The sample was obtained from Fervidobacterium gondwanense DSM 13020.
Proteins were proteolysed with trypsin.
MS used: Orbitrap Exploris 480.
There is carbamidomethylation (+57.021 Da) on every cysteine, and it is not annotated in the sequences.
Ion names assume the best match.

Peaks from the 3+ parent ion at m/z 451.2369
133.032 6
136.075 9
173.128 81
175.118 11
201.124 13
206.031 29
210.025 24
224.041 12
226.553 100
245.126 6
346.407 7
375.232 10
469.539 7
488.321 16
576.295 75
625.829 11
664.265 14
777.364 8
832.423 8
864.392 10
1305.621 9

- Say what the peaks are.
  136.075 (imm(Y)), 173.128 (a2), 175.118 (y1), 201.124 (b2), 245.126 (y2-NH3), 375.232 (y3), 488.321 (y4), 576.295 (y9++), 625.829 (y10++), 832.423 (y7), 864.392 (b7)

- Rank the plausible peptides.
  TVYRNDDLISR
Estimated confidence: almost certain, 99%

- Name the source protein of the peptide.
  Glycogen synthase (glgA, A0A1M7T4Q8), residues 152 to 162.

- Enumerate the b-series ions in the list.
  b2 and b7.

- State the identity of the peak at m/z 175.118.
  The ion y1 accounts for m/z 175.118: the last residue (R), charge 1+.

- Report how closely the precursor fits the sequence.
  Calc. m/z 451.2370, error -0.2 ppm.